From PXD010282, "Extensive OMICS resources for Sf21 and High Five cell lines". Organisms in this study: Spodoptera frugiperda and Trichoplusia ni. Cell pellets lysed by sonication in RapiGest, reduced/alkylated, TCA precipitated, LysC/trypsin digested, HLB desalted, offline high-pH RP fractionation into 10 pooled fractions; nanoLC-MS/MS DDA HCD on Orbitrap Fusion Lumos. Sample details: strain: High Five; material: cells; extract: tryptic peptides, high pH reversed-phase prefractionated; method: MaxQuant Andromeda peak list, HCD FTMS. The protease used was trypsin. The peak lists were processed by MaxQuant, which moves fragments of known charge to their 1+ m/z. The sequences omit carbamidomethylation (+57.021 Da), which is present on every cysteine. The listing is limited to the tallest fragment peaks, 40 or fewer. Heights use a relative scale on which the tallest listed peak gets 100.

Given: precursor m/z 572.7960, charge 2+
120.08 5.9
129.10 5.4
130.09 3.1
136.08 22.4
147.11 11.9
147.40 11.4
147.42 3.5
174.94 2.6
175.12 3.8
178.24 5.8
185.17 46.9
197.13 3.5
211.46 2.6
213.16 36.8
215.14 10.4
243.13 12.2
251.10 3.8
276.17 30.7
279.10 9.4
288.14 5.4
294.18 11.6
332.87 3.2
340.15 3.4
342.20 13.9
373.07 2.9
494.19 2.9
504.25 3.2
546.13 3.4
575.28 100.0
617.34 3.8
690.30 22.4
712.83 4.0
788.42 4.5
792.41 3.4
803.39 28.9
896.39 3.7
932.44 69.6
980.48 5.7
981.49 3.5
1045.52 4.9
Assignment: VLELDPSDTR [99%]
Calculated monoisotopic mass: 1143.5772 Da
Bonds covered: 7 of 9
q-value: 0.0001
Residues the ladder does not order: P6-D8
Fragment ions: y5 575.28, y8 932.44, a2 185.17, b2 213.16, y2 276.17, y7 803.39, y6 690.30, b3 342.20, int(LE) 243.13, int(LE-CO) 215.14, y5++ 288.14, y9 1045.52, y1 175.12